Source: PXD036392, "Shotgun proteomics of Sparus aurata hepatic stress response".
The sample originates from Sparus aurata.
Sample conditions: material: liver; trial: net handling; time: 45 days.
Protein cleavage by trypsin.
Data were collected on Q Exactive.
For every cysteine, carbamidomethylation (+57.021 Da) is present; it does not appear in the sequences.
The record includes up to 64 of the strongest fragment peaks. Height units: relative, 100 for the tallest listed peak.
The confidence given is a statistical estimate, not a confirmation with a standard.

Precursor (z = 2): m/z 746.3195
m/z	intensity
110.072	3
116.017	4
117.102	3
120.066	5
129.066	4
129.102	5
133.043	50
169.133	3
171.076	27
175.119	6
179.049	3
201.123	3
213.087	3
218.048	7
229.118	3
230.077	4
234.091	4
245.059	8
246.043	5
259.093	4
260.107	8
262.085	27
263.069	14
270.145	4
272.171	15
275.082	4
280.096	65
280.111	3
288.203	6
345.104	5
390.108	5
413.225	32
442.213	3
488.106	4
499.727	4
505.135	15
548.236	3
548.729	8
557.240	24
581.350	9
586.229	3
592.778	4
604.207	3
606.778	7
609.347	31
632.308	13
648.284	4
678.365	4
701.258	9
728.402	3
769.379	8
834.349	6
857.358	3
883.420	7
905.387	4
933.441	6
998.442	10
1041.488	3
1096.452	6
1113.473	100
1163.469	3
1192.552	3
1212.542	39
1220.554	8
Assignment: AGQRPVCNDDVCT
Certainty: confident, 99%
Elemental formula: C57H94N20O23S2; Calculated mass: 1490.6242 Da; Backbone bonds with an ion: 9 of 12; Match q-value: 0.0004; Protein match: Prostamide/prostaglandin F synthase (prxl2b, A0A671W319); Residues: 187-199; Species: Sparus aurata; Specificity: one end was not made by the enzyme; Residues the ladder does not order: A1-G2, Q3-R4, P5-V6
Labelled peaks: b10 = 1113.473, y2 = 280.096, imm C(cam) = 133.043, b11 = 1212.542, b4 = 413.225, b6 = 609.347, y2-H2O = 262.085, b10^2 = 557.240, int(CNDD) = 505.135, b9 = 998.442, int(PVCNDD) = 701.258, a6 = 581.350, b7 = 769.379, int(VC) = 260.107, b10-NH3^2 = 548.729, b11^2 = 606.778, b8 = 883.420, b10-NH3 = 1096.452, y1 = 120.066, int(NDD) = 345.104, int(CND) = 390.108, b2 = 129.066, int(CN) = 275.082, int(ND) = 230.077, b9^2 = 499.727, b10-H2O^2 = 548.236, int(PVCND) = 586.229, b8^2 = 442.213